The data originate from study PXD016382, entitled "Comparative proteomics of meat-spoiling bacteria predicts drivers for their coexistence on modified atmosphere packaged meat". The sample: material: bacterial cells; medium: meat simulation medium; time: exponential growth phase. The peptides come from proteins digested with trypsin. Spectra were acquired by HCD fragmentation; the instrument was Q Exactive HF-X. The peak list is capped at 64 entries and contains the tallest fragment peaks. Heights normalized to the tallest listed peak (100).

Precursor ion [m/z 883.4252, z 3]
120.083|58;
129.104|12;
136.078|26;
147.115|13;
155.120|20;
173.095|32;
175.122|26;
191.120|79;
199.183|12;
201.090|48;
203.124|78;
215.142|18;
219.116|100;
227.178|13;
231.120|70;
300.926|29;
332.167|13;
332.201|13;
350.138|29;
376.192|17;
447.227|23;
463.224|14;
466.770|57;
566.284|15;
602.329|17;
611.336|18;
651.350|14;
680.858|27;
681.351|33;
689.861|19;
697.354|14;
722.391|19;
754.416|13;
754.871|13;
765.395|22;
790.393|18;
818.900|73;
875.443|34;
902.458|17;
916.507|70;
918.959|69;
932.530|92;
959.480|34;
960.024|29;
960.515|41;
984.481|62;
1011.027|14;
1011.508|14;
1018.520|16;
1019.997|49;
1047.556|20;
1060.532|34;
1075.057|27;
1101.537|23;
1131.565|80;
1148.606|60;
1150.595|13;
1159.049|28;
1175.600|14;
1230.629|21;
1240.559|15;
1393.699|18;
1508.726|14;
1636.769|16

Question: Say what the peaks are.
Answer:
y(1) +R: 175.12
y(5): 602.33
y(6) +Y: 765.40
y(7) +H: 902.46
y(8) +G: 959.48
y(9) +T: 1060.53
y(10) +A: 1131.57
y(10)++: 566.28
y(11) +V: 1230.63
y(12) +Y: 1393.70
y(12)++: 697.35
y(13) +D: 1508.73
y(13)++: 754.87
y(14)++ +A: 790.39
y(15) +G: 1636.77
y(15)++: 818.90
y(16)++ +L: 875.44
y(17)++ +S: 918.96
y(18)++ +M: 984.48
y(19)++ +A: 1020.00
y(20)++ +Y: 1101.54
y(21)++ +D: 1159.05
b(2) +AF: 219.12
b(3) +L: 332.20
b(4) +D: 447.23
a(2): 191.12
int. AT: 173.10
int. MSL: 332.17
int. DYA: 350.14
int. FLD: 376.19
int. LDYA: 463.22
Imm-F: 120.08
Imm-Y: 136.08

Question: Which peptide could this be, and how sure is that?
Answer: AFLDYAMSLGADYVATGHYAQVER (good)